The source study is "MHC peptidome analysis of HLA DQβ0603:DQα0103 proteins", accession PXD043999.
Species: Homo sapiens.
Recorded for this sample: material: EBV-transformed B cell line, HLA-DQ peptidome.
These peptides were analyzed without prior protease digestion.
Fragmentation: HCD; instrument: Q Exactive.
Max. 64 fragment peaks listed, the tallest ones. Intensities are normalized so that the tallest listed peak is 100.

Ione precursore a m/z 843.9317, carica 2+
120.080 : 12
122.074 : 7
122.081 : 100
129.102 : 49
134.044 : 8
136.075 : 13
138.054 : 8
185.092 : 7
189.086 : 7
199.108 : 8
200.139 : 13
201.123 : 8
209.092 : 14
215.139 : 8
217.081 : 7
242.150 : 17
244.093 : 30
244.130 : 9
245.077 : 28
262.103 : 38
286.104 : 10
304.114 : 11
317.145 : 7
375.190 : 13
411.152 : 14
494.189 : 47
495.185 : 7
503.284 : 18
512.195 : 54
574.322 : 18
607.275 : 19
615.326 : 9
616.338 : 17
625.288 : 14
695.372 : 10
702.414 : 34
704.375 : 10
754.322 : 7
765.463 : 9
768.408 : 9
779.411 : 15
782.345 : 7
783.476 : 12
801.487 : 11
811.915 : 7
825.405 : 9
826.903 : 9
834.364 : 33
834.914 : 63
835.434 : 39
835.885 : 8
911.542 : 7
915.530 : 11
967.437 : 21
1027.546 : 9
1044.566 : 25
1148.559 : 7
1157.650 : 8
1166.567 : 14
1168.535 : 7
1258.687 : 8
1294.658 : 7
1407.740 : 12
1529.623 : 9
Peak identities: 134.044 is y1 +D; 262.103 is y2 +Q; 375.190 is y3 +I; 503.284 is y4 +K; 574.322 is y5 +A; 702.414 is y6 +K; 801.487 is y7 +V; 915.530 is y8 +N; 1044.566 is y9 +E; 1157.650 is y10 +I; 1258.687 is y11 +T; 779.411 is y14++ +PSD; 244.093 is y2-H2O; 245.077 is y2-NH3; 783.476 is y7-H2O; 1027.546 is y9-NH3; 209.092 is b2-H2O; 411.152 is b4-H2O; 512.195 is b5-H2O; 625.288 is b6-H2O; 754.322 is b7-H2O; 967.437 is b9-H2O; 1166.567 is b11-H2O; 1294.658 is b12-H2O; 1407.740 is b13-H2O; 704.375 is b13-H2O++; 768.408 is b14-H2O++; 199.108 is a2; 834.914 is p-H2O++; 835.434 is p-NH3++; 185.092 is PS internal; 189.086 is DT-CO internal; 200.139 is KA internal; 215.139 is TI internal; 217.081 is DT internal; 242.150 is IQ internal; 286.104 is SDT-H2O internal; 304.114 is SDT internal
First choice: EPSDTIENVKAKIQD
Confidence: 0.99
Chemical formula: C71H119N19O28
Calculated monoisotopic mass: 1685.8472 Da
Mass error: +1.0 ppm
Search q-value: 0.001
Neutral mass: 1685.849 Da
Stretches of unproven order: P2-D4